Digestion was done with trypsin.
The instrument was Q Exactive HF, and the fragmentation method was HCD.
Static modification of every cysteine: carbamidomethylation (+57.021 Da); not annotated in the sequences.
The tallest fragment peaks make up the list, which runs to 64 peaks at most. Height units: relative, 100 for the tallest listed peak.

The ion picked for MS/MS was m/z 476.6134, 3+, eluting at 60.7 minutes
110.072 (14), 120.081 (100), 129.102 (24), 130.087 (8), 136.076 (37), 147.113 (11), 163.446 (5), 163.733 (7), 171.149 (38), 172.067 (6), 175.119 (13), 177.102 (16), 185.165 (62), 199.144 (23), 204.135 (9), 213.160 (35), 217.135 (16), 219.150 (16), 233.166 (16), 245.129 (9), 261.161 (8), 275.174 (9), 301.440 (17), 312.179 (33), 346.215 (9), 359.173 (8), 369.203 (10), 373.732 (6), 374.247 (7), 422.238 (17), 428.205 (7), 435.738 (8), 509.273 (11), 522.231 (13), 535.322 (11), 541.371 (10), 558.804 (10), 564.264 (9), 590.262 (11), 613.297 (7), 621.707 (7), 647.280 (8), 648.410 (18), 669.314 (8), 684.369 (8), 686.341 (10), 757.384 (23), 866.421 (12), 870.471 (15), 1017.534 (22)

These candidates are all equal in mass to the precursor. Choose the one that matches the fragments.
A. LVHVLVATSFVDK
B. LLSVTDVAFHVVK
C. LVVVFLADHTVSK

(C)

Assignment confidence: 99%
Identified fragments: Imm-F 120.081, a2 185.165, int VV-CO 171.149, b2 213.160, y1-H2O 129.102, int VV 199.144, y7 757.384, y9 1017.534, int FL-CO 233.166, y8 870.471, Imm-H 110.072, y9++ 509.273, y1 147.113, y10++ 558.804, y6 686.341, int VVF 346.215, y1-NH3 130.087, int FL 261.161, y6-NH3 669.314, y8++ 435.738